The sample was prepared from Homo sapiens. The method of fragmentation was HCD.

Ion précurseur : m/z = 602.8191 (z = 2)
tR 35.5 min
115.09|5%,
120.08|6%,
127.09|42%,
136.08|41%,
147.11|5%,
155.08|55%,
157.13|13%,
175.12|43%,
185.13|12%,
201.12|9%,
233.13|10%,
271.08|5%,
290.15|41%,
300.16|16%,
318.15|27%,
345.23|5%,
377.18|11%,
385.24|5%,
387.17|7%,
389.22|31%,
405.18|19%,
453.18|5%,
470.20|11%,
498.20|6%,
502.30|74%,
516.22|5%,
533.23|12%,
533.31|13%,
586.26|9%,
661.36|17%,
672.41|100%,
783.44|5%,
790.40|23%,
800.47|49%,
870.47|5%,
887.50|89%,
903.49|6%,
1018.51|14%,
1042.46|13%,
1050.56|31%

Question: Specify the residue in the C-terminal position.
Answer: Arginine, i.e. R.

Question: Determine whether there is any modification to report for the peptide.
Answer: Negative.

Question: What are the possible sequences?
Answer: GPYSQAVLVDR (confidence 99%)

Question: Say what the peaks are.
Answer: 672.41 y6 | 887.50 y8 | 502.30 y4 | 155.08 b2 | 800.47 y7 | 175.12 y1 | 127.09 a2 | 136.08 immonium Y | 290.15 y2 | 1050.56 y9 | 389.22 y3 | 318.15 b3 | 405.18 b4 | 533.23 b5 | 377.18 a4 | 586.26 b6-H2O | 387.17 b4-H2O | 783.44 y7-NH3 | 870.47 y8-NH3

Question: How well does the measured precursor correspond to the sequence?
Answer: m/z (calc) = 602.8197; error = -0.9 ppm.